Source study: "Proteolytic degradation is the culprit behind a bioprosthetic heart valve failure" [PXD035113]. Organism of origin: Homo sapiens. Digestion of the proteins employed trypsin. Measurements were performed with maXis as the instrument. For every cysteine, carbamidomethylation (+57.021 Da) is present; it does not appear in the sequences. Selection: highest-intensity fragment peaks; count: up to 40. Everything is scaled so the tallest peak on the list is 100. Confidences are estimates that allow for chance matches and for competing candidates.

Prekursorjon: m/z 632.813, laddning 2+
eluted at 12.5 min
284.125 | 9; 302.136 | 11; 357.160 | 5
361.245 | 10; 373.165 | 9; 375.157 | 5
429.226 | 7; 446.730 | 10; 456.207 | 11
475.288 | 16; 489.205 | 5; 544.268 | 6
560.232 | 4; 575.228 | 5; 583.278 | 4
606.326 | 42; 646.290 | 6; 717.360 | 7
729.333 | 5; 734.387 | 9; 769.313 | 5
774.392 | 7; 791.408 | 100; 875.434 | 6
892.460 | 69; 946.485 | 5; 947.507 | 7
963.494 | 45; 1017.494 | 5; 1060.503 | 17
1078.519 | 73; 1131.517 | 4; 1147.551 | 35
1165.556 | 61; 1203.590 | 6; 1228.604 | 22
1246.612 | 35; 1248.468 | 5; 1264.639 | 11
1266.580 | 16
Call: VSDATGQMNLTK
P(correct): 0.99
Molecular formula: C51H89N15O20S
Intensity explained: 77%
Backbone bonds with an ion: 9 of 11
Protein: Macrophage-capping protein (CAPG, P40121)
Measured neutral mass: 1263.611 Da
Order not shown by the fragments: L10-K12
Fragment ions: 284.125 -> b3-18 | 302.136 -> b3 | 361.245 -> y3 | 373.165 -> b4 | 446.730 -> y8^2 | 456.207 -> b5-18 | 475.288 -> y4 | 583.278 -> y11^2 | 606.326 -> y5 | 717.360 -> y6-17 | 734.387 -> y6 | 774.392 -> y7-17 | 791.408 -> y7 | 875.434 -> y8-17 | 892.460 -> y8 | 946.485 -> y9-17 | 963.494 -> y9 | 1060.503 -> y10-18 | 1078.519 -> y10 | 1147.551 -> y11-18 | 1165.556 -> y11